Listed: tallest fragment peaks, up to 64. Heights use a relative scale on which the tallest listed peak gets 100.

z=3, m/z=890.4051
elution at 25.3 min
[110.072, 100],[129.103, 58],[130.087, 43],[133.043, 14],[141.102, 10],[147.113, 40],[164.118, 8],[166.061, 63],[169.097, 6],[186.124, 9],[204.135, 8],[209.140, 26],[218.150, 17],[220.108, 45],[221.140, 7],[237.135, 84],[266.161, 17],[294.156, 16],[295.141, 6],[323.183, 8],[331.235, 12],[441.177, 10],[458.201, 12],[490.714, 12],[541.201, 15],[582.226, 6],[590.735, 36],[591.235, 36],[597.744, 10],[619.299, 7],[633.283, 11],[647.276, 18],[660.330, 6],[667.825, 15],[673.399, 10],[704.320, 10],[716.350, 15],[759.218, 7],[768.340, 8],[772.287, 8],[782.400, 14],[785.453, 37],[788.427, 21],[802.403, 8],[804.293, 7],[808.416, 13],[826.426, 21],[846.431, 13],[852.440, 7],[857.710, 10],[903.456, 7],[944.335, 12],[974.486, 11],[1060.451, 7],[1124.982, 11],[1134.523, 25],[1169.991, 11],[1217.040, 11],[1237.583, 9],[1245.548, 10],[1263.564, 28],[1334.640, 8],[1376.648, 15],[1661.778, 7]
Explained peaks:
y1: 147.113
y2: 218.150
y3: 331.235
y6: 673.399
y7: 788.427
y8: 903.456
y9: 974.486
y10: 1134.523
y11: 1263.564
y12: 1376.648
y15: 1661.778
y20²⁺: 1217.040
b2: 237.135
b9²⁺: 590.735
b10²⁺: 647.276
b12²⁺: 768.340
b19²⁺: 1169.991
y1-H2O: 129.103
y1-NH3: 130.087
y11-H2O: 1245.548
b9-NH3²⁺: 582.226
a2: 209.140
HK internal: 266.161
ADDR internal: 458.201
imm H: 110.072
imm C(cam): 133.043
b9²⁺ M+1: 591.235
Best hit: VHKEC(cam)C(cam)H(cam)GDLLEC(cam)ADDRADLAK
Confidence: weak
Other candidates: VHK(cam)EC(cam)C(cam)HGDLLEC(cam)ADDRADLAK - very weak; VHKE(cam)C(cam)C(cam)HGDLLEC(cam)ADDRADLAK - very weak
These differ only in where the modification sits.
Measured neutral mass: 2668.193 Da

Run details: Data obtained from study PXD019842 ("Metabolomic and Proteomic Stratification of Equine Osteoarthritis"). The sample analysed here came from Equus caballus. Sample details: material: synovial fluid; extract: native (no depletion). The protease used was trypsin. The instrument was Q Exactive.